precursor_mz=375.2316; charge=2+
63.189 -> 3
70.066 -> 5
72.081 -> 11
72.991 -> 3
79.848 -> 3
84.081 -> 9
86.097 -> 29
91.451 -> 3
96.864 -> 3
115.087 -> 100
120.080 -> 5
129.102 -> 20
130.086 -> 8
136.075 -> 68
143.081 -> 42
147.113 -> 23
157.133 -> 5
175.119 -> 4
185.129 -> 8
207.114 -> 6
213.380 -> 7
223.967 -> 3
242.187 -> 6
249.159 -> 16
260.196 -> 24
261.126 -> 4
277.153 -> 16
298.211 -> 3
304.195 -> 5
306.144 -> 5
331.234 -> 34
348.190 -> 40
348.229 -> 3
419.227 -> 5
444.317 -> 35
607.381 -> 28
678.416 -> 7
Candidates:
  AAYLALK (prob. 50%)
  AAYLAIK (prob. 50%)
I/L variants: identical fragment masses.
Precursor neutral mass: 748.449 Da
Assignments, assuming the first: immonium K-17 (84.08), immonium L/I (86.10), a2 (115.09), y1-18 (129.10), y1-17 (130.09), immonium Y (136.08), b2 (143.08), y1 (147.11), internal LA-28 (157.13), internal LA (185.13), y2-18 (242.19), internal YL-28 (249.16), y2 (260.20), internal YL (277.15), internal LAL (298.21), y5^2+ (304.20), b3 (306.14), y3 (331.23), internal AYL (348.19), b4 (419.23), y4 (444.32), y5 (607.38), y6 (678.42)

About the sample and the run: The sample was prepared from Maribacter sp. MAR_2009_72. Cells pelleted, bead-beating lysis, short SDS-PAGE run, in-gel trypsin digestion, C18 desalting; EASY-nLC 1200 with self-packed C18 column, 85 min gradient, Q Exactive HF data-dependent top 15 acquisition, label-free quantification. The sample: strain: MAR_2009_72 (DSM 29384); material: cells; medium: HaHa_100V with 0.3 g/L casamino acids; treatment: galactose; dose: 2 g/L; time: harvest at OD600 0.25. The digest was prepared with trypsin. Setup: Q Exactive HF, HCD.